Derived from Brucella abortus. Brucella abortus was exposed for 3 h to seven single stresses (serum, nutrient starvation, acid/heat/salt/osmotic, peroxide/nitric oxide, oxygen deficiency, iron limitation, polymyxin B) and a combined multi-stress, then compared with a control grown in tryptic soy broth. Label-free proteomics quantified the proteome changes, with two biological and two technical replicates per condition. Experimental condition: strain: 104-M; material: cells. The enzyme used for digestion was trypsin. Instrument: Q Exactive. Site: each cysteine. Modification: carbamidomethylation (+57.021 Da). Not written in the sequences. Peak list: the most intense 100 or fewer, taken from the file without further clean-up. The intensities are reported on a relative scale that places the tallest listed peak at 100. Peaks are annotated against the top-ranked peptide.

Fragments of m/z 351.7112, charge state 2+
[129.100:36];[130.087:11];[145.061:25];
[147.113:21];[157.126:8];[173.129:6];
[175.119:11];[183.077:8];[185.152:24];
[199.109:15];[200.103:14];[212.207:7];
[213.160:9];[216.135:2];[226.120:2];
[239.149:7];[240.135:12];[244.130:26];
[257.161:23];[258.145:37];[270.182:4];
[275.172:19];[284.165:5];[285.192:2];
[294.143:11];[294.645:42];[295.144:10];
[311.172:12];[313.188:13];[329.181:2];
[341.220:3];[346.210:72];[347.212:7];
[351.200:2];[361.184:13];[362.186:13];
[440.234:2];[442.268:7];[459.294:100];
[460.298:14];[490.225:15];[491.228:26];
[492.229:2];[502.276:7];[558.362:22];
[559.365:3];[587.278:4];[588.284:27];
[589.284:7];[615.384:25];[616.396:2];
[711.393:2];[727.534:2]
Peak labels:
ion	m/z
y1-NH3+	130.087
b2+	145.061
y1+	147.113
AQ internal	200.103
VI internal	213.160
a3+	216.135
b3-H2O+	226.120
b3+	244.130
y2-H2O+	257.161
y2-NH3+	258.145
GVI internal	270.182
y2+	275.172
IAQ internal	313.188
y3-NH3+	329.181
GVIA internal	341.220
y3+	346.210
y3+ 13C	347.212
y4-NH3+	442.268
y4+	459.294
y4+ 13C	460.298
y5+	558.362
y5+ 13C	559.365
y6+	615.384
Best match: SGVIAQK (0.99)
Modifications: none; Molecular formula: C30H55N9O10; Monoisotopic mass: 701.4072 Da; Precursor error: +0.9 ppm; Bonds covered: 6 of 6; Species: Brucella abortus; Neutral mass: 701.408 Da